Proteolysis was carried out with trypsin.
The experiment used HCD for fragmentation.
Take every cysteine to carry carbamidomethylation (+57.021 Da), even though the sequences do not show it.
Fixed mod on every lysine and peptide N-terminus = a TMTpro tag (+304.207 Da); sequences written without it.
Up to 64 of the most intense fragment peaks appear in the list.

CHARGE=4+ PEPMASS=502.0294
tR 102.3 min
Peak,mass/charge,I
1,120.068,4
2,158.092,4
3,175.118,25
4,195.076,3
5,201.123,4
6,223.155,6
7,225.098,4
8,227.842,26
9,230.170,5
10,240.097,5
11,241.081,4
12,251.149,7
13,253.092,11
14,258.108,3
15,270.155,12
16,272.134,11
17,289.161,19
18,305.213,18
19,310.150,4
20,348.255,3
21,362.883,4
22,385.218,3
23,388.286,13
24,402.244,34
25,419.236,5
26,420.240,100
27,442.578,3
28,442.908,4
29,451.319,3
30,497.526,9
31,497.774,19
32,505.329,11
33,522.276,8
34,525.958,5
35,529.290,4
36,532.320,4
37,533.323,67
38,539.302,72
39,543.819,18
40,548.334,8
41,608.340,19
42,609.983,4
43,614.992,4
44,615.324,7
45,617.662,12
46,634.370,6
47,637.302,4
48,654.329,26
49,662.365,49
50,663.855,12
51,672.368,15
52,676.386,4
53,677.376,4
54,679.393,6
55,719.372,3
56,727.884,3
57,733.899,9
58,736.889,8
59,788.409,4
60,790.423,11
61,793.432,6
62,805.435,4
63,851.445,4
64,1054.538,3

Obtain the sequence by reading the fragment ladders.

With a charge of 4+, the precursor at m/z 502.0294 amounts to 2004.088 Da as a neutral molecule.

We read the y series from the C-terminus, starting from water plus a proton (19.018):
y1 175.118: +156.100 = R
y2 289.161: +114.043 = N
y3 402.244: +113.083 = L/I
y4 539.302: +137.058 = H
y5 654.329: +115.027 = D
What remains between the final y ion and the whole peptide (MH+)? 1350.77 = a stretch of undetermined residues

b ions, from the N-terminus, starting at a proton (1.007):
b1 420.240: +419.233 = D with the terminal +304.21
b2 533.323: +113.083 = L/I
b3 662.365: +129.042 = E
b4 790.423: +128.058 = Q

The complement of y 654.329 lies 561.35 from b 790.423: maybe E + K(+304.21); order not shown

Reading, N- to C-terminus: DLEQ[gap 561.35]DHLNR (unresolved stretches are given as masses). Mass does not tell L from I, so L stands for either.

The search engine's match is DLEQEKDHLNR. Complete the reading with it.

561.35: EK(+304.21), 561.345 by calculation
The whole peptide comes to 2004.089 Da, against 2004.088 measured.

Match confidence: 0.99
Marked peaks: 158.092 y(1)-NH3, 175.118 y(1), 223.155 internal HL-CO, 225.098 internal DH-CO, 240.097 internal EQ-H2O, 251.149 internal HL, 253.092 internal DH, 258.108 internal EQ, 270.155 y(4) 2+, 272.134 y(2)-NH3, 289.161 y(2), 305.213 cleaved tag, 362.883 y(6) 3+, 385.218 y(3)-NH3, 402.244 y(3), 420.240 b(1), 497.526 precursor-H2O 4+, 497.774 precursor-NH3 4+, 505.329 a(2), 522.276 y(4)-NH3, 529.290 y(10) 3+, 533.323 b(2), 539.302 y(4), 543.819 y(6) 2+, 548.334 internal KD, 608.340 y(7) 2+, 634.370 a(3), 637.302 y(5)-NH3, 654.329 y(5), 662.365 b(3), 663.855 y(8)-NH3 2+, 672.368 y(8) 2+, 676.386 b(6) 2+, 677.376 internal EKD, 727.884 y(9)-H2O 2+, 733.899 b(7) 2+, 736.889 y(9) 2+, 790.423 b(4), 793.432 y(10) 2+, 805.435 internal QEKD